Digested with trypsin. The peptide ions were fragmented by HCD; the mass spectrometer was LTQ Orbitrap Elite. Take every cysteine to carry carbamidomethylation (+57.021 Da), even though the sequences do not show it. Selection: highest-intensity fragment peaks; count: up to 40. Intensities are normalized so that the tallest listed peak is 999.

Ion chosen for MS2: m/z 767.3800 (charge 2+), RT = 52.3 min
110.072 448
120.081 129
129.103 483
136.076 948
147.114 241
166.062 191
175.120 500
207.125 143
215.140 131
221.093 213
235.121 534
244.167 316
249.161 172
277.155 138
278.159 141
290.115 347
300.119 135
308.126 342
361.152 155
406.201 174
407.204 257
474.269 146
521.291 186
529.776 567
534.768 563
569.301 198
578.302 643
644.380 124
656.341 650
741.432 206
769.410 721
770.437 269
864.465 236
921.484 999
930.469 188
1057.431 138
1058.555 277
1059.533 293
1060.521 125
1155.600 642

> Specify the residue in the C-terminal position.
R = arginine.

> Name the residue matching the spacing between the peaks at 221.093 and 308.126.
The step is 87.033; serine (S) has residue mass 87.032 and matches it.

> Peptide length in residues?
Number of residues: 15.

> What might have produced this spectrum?
YGSAPHGGYGIGLER [99%]

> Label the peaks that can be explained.
y1+ = 175.120, y4+ = 474.269, y6+ = 644.380, y8+ = 864.465, y9+ = 921.484, y10+ = 1058.555, y10++ = 529.776, y11+ = 1155.600, y11++ = 578.302, b2+ = 221.093, b3+ = 308.126, y11-H2O++ = 569.301, b3-H2O+ = 290.115, b4-H2O+ = 361.152, internal-PH-CO = 207.125, internal-PH = 235.121, Imm-H = 110.072, Imm-Y = 136.076

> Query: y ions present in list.
y1, y4, y6, y8, y9, y10 and y11.